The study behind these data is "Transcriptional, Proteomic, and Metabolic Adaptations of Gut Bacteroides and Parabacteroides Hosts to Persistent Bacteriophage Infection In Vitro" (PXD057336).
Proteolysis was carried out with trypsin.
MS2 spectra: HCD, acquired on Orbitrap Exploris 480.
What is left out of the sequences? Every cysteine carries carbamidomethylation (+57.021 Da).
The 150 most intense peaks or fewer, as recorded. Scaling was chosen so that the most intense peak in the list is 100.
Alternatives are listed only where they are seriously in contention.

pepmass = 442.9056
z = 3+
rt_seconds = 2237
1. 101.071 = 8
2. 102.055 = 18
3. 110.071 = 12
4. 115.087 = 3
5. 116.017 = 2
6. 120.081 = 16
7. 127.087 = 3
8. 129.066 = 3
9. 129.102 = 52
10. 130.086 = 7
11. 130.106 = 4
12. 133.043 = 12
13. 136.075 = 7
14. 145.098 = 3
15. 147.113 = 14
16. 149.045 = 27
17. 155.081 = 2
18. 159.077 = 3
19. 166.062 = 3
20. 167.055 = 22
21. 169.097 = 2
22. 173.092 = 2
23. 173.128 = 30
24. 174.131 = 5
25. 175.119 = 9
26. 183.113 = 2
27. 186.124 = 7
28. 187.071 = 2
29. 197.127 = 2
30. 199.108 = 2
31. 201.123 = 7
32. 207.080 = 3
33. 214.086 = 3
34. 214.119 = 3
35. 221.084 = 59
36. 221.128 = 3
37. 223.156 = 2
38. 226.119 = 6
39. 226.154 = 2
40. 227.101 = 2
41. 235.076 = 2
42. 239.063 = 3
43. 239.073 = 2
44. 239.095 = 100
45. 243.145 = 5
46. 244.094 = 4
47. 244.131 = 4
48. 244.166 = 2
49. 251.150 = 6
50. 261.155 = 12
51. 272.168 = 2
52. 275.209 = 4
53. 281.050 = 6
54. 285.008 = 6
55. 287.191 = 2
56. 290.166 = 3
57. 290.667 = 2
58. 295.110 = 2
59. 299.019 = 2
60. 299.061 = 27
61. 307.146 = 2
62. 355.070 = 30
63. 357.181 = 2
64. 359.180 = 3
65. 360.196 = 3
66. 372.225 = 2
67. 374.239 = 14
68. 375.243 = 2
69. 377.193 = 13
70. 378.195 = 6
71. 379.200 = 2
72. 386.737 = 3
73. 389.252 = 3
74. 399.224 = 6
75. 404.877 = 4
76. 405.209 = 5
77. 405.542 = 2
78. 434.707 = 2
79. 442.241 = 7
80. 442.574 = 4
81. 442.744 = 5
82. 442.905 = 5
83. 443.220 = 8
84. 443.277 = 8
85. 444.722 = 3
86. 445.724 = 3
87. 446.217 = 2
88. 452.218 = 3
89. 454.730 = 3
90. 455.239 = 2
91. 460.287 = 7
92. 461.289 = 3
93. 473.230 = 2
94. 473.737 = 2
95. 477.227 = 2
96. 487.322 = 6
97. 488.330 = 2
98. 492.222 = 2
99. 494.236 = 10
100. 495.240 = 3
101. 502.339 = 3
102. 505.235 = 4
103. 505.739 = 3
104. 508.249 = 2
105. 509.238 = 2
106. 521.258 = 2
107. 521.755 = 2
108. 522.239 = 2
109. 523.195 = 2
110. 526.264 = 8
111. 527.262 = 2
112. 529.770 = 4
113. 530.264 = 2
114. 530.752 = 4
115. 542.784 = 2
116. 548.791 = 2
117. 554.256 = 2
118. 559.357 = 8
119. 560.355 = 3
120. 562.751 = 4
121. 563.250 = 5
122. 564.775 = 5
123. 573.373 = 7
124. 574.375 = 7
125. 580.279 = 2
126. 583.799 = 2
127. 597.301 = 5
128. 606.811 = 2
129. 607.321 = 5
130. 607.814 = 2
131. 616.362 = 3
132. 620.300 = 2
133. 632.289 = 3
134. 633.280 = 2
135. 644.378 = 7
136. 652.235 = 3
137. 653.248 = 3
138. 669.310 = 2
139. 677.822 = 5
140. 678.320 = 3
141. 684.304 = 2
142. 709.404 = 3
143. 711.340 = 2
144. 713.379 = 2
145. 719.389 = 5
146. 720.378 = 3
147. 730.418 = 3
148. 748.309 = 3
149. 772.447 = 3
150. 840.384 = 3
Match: KNPEGANEIINK [high, 90%]
Modifications: none | Molecular formula: C56H95N17O20 | Error: +0.8 ppm | Cleavages seen: 8 of 11 | Observed mass: 1325.695 Da | Order not fixed by the main ion series: K1-N2, P3-G5
Ions assigned: y1-H2O = 129.102 | immonium E = 102.055 | y1 = 147.113 | y3 = 374.239 | y2 = 261.155 | b5 = 526.264 | y1-NH3 = 130.086 | b2-NH3 = 226.119 | y4 = 487.322 | b6 = 597.301 | b2 = 243.145 | prec 3+ = 442.905 | y1-H2O 13C = 130.106 | y2-NH3 = 244.131 | y6 = 730.418 | y5 = 616.362 | b8 = 840.384 | b4-NH3 = 452.218 | y4 2+ = 244.166 | b7 = 711.340 | y10 2+ = 542.784 | b5-NH3 = 509.238 | y3 13C = 375.243 | b6-NH3 = 580.279 | b5-H2O = 508.249 | y6-NH3 = 713.379
Another precursor seems to contribute: FM[Oxidation]NNEVIGQKK (3+), giving y2 = 275.209 | b2 = 295.110 | y4 = 460.287 | b4 = 523.195 | y5 = 573.373 | b5 = 652.235